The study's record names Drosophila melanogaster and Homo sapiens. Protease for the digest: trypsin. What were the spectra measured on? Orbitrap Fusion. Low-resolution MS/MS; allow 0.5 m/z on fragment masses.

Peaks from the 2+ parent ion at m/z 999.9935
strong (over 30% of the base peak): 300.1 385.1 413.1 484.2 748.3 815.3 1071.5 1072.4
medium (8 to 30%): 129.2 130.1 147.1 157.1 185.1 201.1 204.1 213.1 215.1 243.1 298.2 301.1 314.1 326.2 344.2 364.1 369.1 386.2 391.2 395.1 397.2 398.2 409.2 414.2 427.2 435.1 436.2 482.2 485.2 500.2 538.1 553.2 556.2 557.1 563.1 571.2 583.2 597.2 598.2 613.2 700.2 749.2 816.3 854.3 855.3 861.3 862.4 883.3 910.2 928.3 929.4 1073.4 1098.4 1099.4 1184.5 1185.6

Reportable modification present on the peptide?
Yes, the peptide has carbamidomethylation on C17.

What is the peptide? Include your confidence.
SPDISAEDLPLLGQQAC[+57.0215]GK
Reliability: confident, 99%
Alternative assignments: none close

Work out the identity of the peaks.
147.1 y1, 157.1 a2, 185.1 b2, 204.1 y2, 300.1 b3, 364.1 y3, 385.1 a4, 395.1 b4-H2O, 413.1 b4, 414.2 b4 M+1, 435.1 y4, 482.2 b5-H2O, 500.2 b5, 553.2 b6-H2O, 563.1 y5, 571.2 b6, 700.2 b7, 748.3 y7, 749.2 y7 M+1, 815.3 b8, 816.3 b8 M+1, 861.3 y8, 862.4 y8 M+1, 928.3 b9, 929.4 b9 M+1, 1071.5 y10, 1072.4 y10 M+1, 1184.5 y11, 1185.6 y11 M+1

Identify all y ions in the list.
y1, y2, y3, y4, y5, y7, y8, y10 and y11.

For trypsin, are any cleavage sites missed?
No.

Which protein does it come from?
FI03247p (CG13151-RA, C5WLU7, Drosophila melanogaster), residues 141 to 159; number of other genes with the same peptide: 2.

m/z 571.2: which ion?
The ion b6 gives the peak at m/z 571.2; it corresponds to the first 6 residues (SPDISA), charge 1+.